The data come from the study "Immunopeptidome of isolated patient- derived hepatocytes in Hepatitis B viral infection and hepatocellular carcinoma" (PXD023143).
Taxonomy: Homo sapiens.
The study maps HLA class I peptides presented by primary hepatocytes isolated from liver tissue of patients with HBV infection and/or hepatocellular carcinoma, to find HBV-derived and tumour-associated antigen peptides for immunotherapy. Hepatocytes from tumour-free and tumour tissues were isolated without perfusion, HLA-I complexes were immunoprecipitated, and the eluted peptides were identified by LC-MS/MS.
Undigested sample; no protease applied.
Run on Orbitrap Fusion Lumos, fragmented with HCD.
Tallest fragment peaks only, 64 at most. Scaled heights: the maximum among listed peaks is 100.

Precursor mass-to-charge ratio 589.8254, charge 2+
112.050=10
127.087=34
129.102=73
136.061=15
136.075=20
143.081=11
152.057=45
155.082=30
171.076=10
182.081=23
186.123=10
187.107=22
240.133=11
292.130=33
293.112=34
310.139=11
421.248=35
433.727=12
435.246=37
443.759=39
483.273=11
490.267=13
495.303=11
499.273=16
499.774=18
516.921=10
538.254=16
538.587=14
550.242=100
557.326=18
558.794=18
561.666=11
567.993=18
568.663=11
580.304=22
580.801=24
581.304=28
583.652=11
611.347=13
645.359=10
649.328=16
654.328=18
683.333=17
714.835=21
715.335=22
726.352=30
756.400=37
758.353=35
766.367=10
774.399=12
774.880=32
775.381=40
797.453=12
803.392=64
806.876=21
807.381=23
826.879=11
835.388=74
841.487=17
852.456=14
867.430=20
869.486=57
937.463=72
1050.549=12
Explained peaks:
645.359,y6
774.399,y7 +E
937.463,y8 +Y
1050.549,y9 +I
129.102,y1-H2O
756.400,y7-H2O
581.304,prec-NH3++
136.075,immonium Y
Sequence: KIYEVDGVQK
Chance of being right: 90%
Molecular formula: C53H87N13O17
Bonds covered: 4 of 9
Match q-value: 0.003
Observed mass: 1177.636 Da
Stretches of unproven order: V5-K10